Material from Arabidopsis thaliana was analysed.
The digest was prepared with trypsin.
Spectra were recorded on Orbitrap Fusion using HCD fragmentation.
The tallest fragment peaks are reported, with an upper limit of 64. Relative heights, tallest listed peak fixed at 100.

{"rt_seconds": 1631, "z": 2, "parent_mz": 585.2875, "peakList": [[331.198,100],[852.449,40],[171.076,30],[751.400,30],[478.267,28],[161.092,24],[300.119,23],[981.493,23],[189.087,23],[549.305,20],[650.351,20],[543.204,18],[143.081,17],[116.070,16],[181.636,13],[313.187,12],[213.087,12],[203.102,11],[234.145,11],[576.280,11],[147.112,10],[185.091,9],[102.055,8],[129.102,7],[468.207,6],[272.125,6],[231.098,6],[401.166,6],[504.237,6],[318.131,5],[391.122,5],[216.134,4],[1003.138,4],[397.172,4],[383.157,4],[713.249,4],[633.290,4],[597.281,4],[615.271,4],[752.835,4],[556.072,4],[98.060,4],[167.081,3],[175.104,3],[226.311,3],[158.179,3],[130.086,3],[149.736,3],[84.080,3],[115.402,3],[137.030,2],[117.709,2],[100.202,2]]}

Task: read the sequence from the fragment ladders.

The precursor ion at m/z 585.2875 carries charge 2+, so its neutral mass is 1168.560 Da.

From a start of water plus a proton (19.018), the y ions read from the C-terminal end:
y1 147.112: +128.094 = K
y2 234.145: +87.033 = S
y3 331.198: +97.053 = P
y4 478.267: +147.069 = F
y5 549.305: +71.038 = A
y6 650.351: +101.046 = T
y7 751.400: +101.049 = T
y8 852.449: +101.049 = T
y9 981.493: +129.044 = E
Step from the final y ion to the whole peptide (MH+): 188.07 = maybe G + M, or S + T; order not shown

b ions: N-terminus first, starting mass one proton (1.007):
b2 189.087: +188.080 = maybe G + M, or S + T; order not shown
b3 318.131: +129.044 = E

Combined: <gap 188.080>ETTTAFPSK. These steps give only the mass of each gap.

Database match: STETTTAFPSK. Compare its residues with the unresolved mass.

188.080: ST, 188.080 by calculation
Its calculated mass is 1168.561 Da, and the precursor gives 1168.560.

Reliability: 0.99
Matched peaks: 331.198: y3, 852.449: y8, 171.076: b2-H2O, 751.400: y7, 478.267: y4, 161.092: a2, 300.119: b3-H2O, 981.493: y9, 189.087: b2, 549.305: y5, 650.351: y6, 313.187: y3-H2O, 213.087: int TE-H2O, 203.102: int TT, 234.145: y2, 576.280: precursor-H2O++, 147.112: y1, 185.091: int PS, 102.055: imm(E), 129.102: y1-H2O, 231.098: int TE, 401.166: b4-H2O, 318.131: b3, 216.134: y2-H2O, 167.081: int PS-H2O, 130.086: y1-NH3, 84.080: imm(K-NH3)